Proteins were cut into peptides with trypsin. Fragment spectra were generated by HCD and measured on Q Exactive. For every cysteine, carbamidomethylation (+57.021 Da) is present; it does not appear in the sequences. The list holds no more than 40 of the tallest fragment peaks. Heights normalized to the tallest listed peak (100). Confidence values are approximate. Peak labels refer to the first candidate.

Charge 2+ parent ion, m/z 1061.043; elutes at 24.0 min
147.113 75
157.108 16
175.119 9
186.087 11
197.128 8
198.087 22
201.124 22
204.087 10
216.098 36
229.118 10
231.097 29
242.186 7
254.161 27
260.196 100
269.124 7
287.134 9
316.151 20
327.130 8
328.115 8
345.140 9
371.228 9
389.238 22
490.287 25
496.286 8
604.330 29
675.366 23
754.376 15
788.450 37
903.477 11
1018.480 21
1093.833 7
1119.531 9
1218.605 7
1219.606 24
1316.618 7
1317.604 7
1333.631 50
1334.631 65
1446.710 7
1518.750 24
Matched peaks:
  147.113 y1
  186.087 int(AN)
  198.087 int(NT-H2O)
  201.124 int(ID-CO)
  216.098 int(NT)
  229.118 int(ID)
  231.097 int(ET)
  242.186 y2-H2O
  254.161 b2
  260.196 y2
  269.124 int(ANT-H2O)
  287.134 int(ANT)
  327.130 int(NTE-H2O)
  345.140 int(NTE)
  371.228 y3-H2O
  389.238 y3
  490.287 y4
  496.286 b4
  604.330 y5
  675.366 y6
  788.450 y7
  903.477 y8
  1218.605 b10
  1333.631 b11
  1334.631 b11 M+1
  1446.710 b12
Peptide candidates:
  RPLEDETYTIDLANTEIK | very strong, 99%
Modified residues: none
Monoisotopic mass: 2120.0637 Da
Intensity explained: 78%
Observed mass: 2120.071 Da
Order not fixed by the main ion series: R1-P2, L3-E4, D5-I10